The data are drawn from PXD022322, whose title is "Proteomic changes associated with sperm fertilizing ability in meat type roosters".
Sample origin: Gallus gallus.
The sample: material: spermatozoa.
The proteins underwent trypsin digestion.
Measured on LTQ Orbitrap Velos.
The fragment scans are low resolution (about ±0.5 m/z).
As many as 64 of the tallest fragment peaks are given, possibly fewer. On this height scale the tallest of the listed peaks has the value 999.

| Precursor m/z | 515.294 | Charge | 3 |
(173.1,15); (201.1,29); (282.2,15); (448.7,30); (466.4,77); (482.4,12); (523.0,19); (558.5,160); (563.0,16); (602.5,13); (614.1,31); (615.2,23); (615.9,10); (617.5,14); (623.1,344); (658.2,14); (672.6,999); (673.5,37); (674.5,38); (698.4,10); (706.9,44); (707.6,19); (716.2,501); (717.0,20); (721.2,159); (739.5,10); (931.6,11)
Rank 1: LSVEALGSLGGDLKGK, 0.99
Calculated monoisotopic mass: 1542.8617 Da
Intensity explained: 85%
Protein: Creatine kinase B-type (CKB, P05122)
Protein positions: 157-172
Taxon: Gallus gallus
Measured neutral mass: 1542.860 Da
Order not shown by the fragments: A5-L6, G7-L9, G10-K16
What each peak is: b2 201.1; y14+++ 448.7; y10++ 466.4; y12++ 558.5; y13-H2O++ 614.1; y13++ 623.1; y14++ 672.6; y7 674.5; y15-H2O++ 706.9; y15++ 716.2; y10 931.6